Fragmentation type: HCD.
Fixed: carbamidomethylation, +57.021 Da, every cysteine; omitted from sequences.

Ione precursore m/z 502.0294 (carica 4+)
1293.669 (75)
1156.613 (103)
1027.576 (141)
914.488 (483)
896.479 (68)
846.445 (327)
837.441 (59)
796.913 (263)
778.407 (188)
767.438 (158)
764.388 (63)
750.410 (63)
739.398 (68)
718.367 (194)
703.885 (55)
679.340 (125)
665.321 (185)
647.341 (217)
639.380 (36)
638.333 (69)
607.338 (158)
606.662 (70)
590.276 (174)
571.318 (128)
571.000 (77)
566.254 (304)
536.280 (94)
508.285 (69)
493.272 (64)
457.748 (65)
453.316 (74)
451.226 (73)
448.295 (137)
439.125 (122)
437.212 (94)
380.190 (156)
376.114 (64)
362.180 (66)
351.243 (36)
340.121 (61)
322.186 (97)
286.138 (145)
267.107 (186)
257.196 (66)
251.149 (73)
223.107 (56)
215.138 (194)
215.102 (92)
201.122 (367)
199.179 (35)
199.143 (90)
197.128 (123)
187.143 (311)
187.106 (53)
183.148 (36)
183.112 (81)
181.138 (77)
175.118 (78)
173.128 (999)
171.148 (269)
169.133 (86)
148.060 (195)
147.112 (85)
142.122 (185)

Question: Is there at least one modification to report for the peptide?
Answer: Nope.

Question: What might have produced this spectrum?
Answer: ITVVDALHEIPVKKGEGAE (prob. 0.99)

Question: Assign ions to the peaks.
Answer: 914.488 [y9], 846.445 [y16++], 187.143 [a2], 796.913 [y15++], 647.341 [y12++], 148.060 [y1], 215.138 [b2], 718.367 [y7], 590.276 [y6], 380.190 [int. LHE], 286.138 [int. VDA], 1027.576 [y10], 197.128 [b2-H2O], 1156.613 [y11], 322.186 [int. ALH], 437.212 [int. DALH], 1293.669 [y12], 453.316 [int. PVKK], 451.226 [int. ALHE], 638.333 [y12-H2O++], 739.398 [y14++], 896.479 [y9-H2O], 362.180 [int. LHE-H2O], 457.748 [y9++], 493.272 [y14+++], 837.441 [y16-H2O++], 703.885 [y13++], 639.380 [int. PVKKGE]